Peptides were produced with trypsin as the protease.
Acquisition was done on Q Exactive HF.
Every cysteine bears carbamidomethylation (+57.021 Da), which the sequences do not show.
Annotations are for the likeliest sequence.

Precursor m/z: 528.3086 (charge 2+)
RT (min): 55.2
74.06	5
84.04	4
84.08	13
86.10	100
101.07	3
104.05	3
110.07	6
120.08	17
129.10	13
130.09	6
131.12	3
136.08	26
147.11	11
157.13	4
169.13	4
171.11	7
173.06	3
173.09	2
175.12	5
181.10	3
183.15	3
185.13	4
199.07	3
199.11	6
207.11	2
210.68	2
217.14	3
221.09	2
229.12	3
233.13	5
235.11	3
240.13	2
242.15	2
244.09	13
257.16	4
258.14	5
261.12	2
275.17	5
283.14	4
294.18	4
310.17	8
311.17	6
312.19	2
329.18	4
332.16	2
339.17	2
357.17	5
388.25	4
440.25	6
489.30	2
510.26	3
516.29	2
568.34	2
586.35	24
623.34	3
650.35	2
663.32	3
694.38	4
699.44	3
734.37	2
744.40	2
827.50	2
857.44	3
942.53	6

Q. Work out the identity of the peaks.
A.
86.10	L/I immonium
586.35	y5
129.10	y1-H2O
84.08	K-NH3 immonium
244.09	int(N(deam)GA)
147.11	y1
171.11	int(PT-CO)
130.09	y1-NH3
199.11	int(PT)
440.25	int(PTIQ)
942.53	y9
357.17	b4
275.17	y2
258.14	a3
74.06	T immonium
329.18	a4
257.16	y2-H2O
388.25	y3
294.18	int(LPT-H2O)
157.13	int(AL-CO)
185.13	int(AL)
84.04	Q-NH3 immonium
181.10	int(PT-H2O)
699.44	y6
229.12	b2
101.07	Q immonium
173.06	int(N(deam)G)
568.34	y5-H2O
312.19	int(LPT)
827.50	y8
650.35	b7-H2O
489.30	y4
242.15	int(IQ)
339.17	b4-H2O

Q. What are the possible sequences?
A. IN(deam)GALPTIQK
Probability: 99%

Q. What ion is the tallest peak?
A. m/z: 86.10 | Ion: L/I immonium | Description: the immonium ion of leucine or isoleucine